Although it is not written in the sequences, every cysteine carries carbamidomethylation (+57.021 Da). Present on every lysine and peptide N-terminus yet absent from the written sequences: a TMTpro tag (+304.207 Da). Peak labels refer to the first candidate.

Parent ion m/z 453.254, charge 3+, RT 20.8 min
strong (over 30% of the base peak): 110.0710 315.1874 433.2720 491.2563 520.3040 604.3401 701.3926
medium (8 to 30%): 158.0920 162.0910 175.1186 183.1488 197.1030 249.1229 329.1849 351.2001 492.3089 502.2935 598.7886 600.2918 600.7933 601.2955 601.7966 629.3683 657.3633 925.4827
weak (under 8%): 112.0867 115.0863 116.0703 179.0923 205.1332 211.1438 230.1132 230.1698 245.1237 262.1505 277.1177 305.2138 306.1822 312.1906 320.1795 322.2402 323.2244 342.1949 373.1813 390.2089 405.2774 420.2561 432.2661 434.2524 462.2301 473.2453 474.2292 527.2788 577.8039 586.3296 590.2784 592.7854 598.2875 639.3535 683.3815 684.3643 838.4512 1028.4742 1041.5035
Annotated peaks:
175.1186: y1 +R
262.1505: y2 +S
390.2089: y3 +Q
491.2563: y4 +T
604.3401: y5 +L
701.3926: y6 +P
351.2001: y6(2+)
838.4512: y7 +H
925.4827: y8 +S
433.2720: b1 +Q
520.3040: b2 +S
657.3633: b3 +H
329.1849: b3(2+)
434.2524: b5(2+) +PL
158.0920: y1-NH3
245.1237: y2-NH3
373.1813: y3-NH3
473.2453: y4-H2O
474.2292: y4-NH3
586.3296: y5-H2O
683.3815: y6-H2O
684.3643: y6-NH3
342.1949: y6-H2O(2+)
502.2935: b2-H2O
639.3535: b3-H2O
320.1795: b3-H2O(2+)
405.2774: a1
492.3089: a2
629.3683: a3
183.1488: internal PL-CO
211.1438: internal PL
230.1132: internal TQ
312.1906: internal PLT
527.2788: internal PLTQS
110.0710: immonium H
112.0867: immonium R-NH3
305.2138: whole tag
Possible sequences: {"QSHPLTQSR": "99%"}
Modified residues: only the fixed ones; Calculated mass: 1356.7435 Da; Intensity explained: 74%; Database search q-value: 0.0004; Organism: Homo sapiens; Residues the ladder does not order: none

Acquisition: The sample was sourced from Homo sapiens. Digestion: trypsin. Run on Orbitrap Exploris 480, fragmented with HCD.